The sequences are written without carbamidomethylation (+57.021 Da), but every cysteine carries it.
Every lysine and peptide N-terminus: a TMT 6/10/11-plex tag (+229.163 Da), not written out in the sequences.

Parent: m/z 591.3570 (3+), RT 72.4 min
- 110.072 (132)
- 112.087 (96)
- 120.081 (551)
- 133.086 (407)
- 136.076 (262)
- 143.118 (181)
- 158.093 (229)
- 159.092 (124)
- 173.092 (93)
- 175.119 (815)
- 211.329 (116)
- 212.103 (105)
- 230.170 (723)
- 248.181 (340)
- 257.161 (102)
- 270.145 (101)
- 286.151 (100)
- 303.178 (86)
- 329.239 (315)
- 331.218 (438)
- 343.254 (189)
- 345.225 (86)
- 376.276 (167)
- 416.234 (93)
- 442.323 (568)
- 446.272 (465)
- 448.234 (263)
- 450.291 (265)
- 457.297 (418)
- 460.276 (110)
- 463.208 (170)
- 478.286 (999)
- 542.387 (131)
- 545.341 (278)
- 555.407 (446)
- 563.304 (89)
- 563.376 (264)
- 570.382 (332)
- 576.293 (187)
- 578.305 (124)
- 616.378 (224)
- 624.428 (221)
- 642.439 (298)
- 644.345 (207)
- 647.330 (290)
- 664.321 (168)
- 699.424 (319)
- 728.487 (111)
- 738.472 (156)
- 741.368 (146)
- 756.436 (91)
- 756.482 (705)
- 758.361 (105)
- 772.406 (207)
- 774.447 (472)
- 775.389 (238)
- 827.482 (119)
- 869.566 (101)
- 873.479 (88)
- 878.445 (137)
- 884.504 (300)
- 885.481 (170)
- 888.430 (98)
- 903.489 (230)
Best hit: VLLSNLEGTAVTAVR - very strong, 99%
Mods: only the fixed ones; Calculated mass: 1771.0406 Da; Mass error: +4.8 ppm; Matched intensity: 43%; Source protein: DNA-directed RNA polymerase subunit alpha (rpoA, Q31L30); Taxon: Synechococcus elongatus; Residues whose order the peaks leave open: G8-T9, A13-V14
Marked peaks: 175.119 [y1], 345.225 [y3], 446.272 [y4], 545.341 [y5], 616.378 [y6], 774.447 [y8], 903.489 [y9], 329.239 [b1], 442.323 [b2], 555.407 [b3], 642.439 [b4], 756.482 [b5], 869.566 [b6], 158.093 [y1-NH3], 257.161 [y2-NH3], 756.436 [y8-H2O], 885.481 [y9-H2O], 624.428 [b4-H2O], 738.472 [b5-H2O], 728.487 [a5], 112.087 [Imm-R-NH3], 230.170 [intact tag]

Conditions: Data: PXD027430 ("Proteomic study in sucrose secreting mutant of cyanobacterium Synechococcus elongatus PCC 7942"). The sample derives from Synechococcus elongatus PCC 7942 = FACHB-805. Recorded for this sample: strain: PCC 7942. The peptides come from proteins digested with trypsin. What were the spectra measured on? Q Exactive HF.